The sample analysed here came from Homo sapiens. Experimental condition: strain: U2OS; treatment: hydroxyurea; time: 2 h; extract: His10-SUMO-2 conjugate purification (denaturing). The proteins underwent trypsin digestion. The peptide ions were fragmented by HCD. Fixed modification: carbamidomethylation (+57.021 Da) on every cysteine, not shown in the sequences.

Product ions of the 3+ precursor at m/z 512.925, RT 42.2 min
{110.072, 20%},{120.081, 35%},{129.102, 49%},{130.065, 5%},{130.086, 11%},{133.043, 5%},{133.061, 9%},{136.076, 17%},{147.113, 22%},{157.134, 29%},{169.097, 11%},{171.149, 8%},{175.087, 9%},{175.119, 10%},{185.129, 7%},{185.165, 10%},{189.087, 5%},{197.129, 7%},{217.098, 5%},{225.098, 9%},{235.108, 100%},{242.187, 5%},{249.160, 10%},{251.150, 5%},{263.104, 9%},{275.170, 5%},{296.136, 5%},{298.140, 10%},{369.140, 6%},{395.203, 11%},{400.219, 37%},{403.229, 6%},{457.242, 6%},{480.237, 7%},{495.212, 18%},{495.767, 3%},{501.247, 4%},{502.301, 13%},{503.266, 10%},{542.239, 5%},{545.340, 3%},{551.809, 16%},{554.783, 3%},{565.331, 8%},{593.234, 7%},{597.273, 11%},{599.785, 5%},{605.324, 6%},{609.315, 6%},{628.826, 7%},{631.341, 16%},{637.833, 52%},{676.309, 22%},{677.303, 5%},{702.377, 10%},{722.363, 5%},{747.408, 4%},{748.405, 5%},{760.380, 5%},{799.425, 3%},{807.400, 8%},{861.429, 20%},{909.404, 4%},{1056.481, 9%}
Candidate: DFGDLKTEEQVQK [99%]
Modifications: none
Molecular formula: C66H105N17O25
Backbone bonds with an ion: 9 of 12
Protein: Chromodomain-helicase-DNA-binding protein 8 (CHD8, Q9HCK8)
Measured neutral mass: 1535.753 Da
Residues whose order the peaks leave open: D1-F2, L5-K6, Q10-V11
Assignments: y1 at 147.113 | y2 at 275.170 | y4 at 502.301 | y5 at 631.341 | y6 at 760.380 | y7 at 861.429 | y9(2+) at 551.809 | y10(2+) at 609.315 | y11(2+) at 637.833 | b2 at 263.104 | y1-H2O at 129.102 | y1-NH3 at 130.086 | y11-H2O(2+) at 628.826 | a2 at 235.108 | immonium F at 120.081